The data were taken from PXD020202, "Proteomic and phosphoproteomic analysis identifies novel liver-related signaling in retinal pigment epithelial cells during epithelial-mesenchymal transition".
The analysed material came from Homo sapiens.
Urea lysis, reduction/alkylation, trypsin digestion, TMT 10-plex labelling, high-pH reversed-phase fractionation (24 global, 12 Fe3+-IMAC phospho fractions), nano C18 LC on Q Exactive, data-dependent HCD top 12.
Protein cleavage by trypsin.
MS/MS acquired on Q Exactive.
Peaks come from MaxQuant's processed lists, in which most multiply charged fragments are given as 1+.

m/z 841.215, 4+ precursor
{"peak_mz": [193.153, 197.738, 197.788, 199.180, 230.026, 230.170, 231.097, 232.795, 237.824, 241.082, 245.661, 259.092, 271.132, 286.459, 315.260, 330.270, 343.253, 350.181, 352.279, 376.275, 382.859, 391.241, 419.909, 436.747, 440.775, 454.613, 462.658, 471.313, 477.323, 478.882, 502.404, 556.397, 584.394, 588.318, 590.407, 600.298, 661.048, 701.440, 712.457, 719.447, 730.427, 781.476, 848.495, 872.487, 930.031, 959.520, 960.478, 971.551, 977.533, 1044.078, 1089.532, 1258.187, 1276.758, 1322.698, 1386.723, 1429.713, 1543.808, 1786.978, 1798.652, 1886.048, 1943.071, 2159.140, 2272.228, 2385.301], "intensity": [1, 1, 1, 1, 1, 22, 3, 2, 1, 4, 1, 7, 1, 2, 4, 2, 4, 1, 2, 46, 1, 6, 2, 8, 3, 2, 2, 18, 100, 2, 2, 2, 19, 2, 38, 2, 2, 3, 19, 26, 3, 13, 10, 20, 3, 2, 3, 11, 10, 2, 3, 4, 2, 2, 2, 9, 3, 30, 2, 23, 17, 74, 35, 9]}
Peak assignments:
y1+: 376.275
y2+: 477.323
y3+: 590.407
y4+: 719.447
y5+: 848.495
y6+: 977.533
b1+: 343.253
b2+: 471.313
b3+: 584.394
b4+: 712.457
b5+: 872.487
b6+: 971.551
b10+: 1429.713
b11+: 1786.978
b12+: 1886.048
b13+: 1943.071
b15+: 2159.140
b16+: 2272.228
b17+: 2385.301
b20++: 1386.723
y4-H2O+: 701.440
y6-H2O+: 959.520
a1+: 315.260
a3+: 556.397
int(EE-CO): 231.097
int(EE-H2O): 241.082
int(EE): 259.092
int(DDK[+229.1629]): 588.318
tag ion: 230.170
Best match: [+229.1629]-LQIQC[+57.0215]VVEDDK[+229.1629]VGTDLLEEEITK[+229.1629] (confident, 99%)
Modified residues: a TMT 6/10/11-plex tag on the N-terminus, carbamidomethylation on C5, a TMT 6/10/11-plex tag on K11 and a TMT 6/10/11-plex tag on K23
Theoretical neutral mass: 3360.8307 Da
Share of listed intensity explained: 86%
Cleavages seen: 18 of 22
Protein: Elongation factor 1-delta (EEF1D, P29692)
Taxon: Homo sapiens
Neutral mass: 3360.831 Da
Order not fixed by the main ion series: V7-D10, T14-D15